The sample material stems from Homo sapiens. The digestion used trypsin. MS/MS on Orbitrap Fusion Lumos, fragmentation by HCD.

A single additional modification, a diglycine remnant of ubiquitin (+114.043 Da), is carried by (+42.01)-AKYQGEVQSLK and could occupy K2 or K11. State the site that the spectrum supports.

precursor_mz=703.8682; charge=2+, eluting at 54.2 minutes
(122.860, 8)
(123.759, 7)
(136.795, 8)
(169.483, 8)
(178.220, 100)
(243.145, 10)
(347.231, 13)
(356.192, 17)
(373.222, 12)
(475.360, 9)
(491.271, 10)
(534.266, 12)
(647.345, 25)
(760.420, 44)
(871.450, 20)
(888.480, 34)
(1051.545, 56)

The residue carrying it is K2: (+42.01)-AK(+114.04)YQGEVQSLK. Looking at y7 at 760.420, y8 at 888.480 and y9 at 1051.545, the match is with K2, not with K11.

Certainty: 0.99
Ion assignments: {"1051.55": "y9", "760.42": "y7", "888.48": "y8", "647.35": "y10 2+", "871.45": "y8-NH3", "356.19": "b2", "347.23": "y3", "534.27": "internal K(+114.04)YQ"}